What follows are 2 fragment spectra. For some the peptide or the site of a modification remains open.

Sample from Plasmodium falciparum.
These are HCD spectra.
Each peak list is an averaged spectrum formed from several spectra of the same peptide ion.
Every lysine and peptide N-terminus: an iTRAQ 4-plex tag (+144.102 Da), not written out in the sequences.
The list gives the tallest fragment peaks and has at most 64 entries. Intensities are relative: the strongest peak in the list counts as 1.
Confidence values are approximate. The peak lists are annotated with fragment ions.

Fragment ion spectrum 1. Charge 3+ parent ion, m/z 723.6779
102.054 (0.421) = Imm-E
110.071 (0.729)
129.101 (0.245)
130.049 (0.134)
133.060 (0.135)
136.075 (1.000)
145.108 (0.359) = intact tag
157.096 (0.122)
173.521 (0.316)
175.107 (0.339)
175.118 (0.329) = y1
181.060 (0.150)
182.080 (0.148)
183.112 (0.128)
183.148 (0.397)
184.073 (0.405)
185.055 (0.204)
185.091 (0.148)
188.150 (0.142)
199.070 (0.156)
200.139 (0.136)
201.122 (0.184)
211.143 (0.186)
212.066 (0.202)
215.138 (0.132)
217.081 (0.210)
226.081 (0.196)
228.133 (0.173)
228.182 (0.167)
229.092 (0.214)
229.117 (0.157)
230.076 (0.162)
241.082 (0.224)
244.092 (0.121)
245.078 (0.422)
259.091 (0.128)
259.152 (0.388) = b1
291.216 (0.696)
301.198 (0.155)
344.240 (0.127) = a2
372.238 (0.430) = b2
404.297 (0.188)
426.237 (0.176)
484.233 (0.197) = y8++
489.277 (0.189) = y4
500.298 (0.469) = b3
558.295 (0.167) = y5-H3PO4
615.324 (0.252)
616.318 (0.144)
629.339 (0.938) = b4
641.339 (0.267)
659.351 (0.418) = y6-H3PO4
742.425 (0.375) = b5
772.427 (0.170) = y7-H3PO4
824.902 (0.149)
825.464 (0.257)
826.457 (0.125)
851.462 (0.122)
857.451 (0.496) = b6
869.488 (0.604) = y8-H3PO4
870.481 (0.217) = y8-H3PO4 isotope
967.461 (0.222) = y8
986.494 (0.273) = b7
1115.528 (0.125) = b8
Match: NIQEIDEESPLTS[Phospho]NSLR - 0.80 or NIQEIDEESPLT[Phospho]SNSLR - 0.15

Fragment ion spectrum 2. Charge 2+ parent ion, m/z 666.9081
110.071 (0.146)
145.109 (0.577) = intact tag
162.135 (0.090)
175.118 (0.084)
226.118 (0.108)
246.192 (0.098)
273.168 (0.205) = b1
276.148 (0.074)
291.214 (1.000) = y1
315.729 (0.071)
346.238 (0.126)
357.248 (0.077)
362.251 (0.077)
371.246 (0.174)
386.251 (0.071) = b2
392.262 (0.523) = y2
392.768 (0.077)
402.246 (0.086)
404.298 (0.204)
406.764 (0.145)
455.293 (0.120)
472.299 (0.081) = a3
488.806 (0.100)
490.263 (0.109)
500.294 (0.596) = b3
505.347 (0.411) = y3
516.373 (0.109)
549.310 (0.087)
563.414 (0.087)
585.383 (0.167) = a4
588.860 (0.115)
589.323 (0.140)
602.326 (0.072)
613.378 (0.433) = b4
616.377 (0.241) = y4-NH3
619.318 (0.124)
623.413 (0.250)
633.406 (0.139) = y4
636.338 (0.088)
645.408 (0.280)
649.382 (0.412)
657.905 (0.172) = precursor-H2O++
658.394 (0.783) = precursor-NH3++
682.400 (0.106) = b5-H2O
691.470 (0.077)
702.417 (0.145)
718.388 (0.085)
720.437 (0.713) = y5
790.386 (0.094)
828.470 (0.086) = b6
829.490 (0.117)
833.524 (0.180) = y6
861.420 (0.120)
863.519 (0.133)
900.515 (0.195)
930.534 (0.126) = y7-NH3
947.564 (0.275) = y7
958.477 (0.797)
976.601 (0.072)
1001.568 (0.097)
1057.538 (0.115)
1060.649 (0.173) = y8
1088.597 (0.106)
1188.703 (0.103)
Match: QINISQLTK - 0.99
Monoisotopic mass: 1331.8016 Da | Bond coverage: 8 of 8 | Order not fixed by the main ion series: none